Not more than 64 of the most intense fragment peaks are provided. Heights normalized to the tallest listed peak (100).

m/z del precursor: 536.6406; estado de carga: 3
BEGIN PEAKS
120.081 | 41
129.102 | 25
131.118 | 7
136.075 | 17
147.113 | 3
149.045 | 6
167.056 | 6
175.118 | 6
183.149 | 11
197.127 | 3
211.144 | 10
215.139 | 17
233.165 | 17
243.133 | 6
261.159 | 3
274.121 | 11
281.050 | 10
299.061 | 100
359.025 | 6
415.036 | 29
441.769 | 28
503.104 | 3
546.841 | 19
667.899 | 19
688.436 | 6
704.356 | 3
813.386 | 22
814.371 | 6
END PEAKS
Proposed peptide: LC[Carbamidomethyl]LEPIPPFPLRR [90%]
Formula: C75H122N20O17S | Precursor mass error: -1.1 ppm | Cleavages seen: 5 of 12 | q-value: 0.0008 | Organism: Pseudomonas putida | Order taken from the database: L1-C2, L3-E4, P5-I6, F9-R12
Fragment annotation: y1 175.12; y5 688.44; y7++ 441.77; y9++ 546.84; y11++ 667.90; b2 274.12; immonium F 120.08

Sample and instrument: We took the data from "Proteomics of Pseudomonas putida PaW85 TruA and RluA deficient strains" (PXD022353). Species: Pseudomonas putida KT2440. The sample: strain: PaW85 (KT2440 isogenic); material: whole cells; genotype: truA deletion; medium: M9 glucose + casamino acids; time: mid-log phase. Protein digestion was performed with trypsin. What were the spectra measured on? LTQ Orbitrap XL.